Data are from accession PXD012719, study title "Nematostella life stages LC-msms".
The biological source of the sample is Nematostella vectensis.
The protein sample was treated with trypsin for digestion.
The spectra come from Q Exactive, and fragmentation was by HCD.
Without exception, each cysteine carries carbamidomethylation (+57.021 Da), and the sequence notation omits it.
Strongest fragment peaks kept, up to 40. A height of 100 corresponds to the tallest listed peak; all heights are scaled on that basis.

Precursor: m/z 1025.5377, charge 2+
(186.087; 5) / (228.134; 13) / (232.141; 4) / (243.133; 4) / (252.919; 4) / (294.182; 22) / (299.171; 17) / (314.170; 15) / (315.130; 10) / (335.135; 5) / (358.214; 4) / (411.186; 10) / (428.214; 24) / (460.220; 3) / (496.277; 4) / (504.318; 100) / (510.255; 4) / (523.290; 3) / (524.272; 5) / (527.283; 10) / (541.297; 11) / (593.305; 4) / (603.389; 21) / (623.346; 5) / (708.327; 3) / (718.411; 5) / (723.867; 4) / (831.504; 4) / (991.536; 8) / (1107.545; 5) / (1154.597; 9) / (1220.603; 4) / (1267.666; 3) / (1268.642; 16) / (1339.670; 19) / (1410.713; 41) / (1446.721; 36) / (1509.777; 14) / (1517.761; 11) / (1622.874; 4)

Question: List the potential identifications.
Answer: LNAELVAANYCIDVPIFK
Reliability: 99%

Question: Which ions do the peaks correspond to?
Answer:
m/z 186.087: internal NA
m/z 228.134: b2
m/z 243.133: internal EL
m/z 294.182: y2
m/z 299.171: b3
m/z 314.170: internal AEL
m/z 315.130: internal NAE
m/z 358.214: internal PIF
m/z 411.186: b4-17
m/z 428.214: b4
m/z 504.318: y4
m/z 523.290: b5-18
m/z 524.272: b5-17
m/z 541.297: b5
m/z 603.389: y5
m/z 623.346: b6-17
m/z 718.411: y6
m/z 831.504: y7
m/z 991.536: y8
m/z 1154.597: y9
m/z 1268.642: y10
m/z 1339.670: y11
m/z 1410.713: y12
m/z 1509.777: y13
m/z 1622.874: y14

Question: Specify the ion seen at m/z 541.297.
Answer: The peak at m/z 541.297 belongs to b5, i.e. the first 5 residues (LNAEL), charge 1+.

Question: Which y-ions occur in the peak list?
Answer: y2, y4, y5, y6, y7, y8, y9, y10, y11, y12, y13 and y14.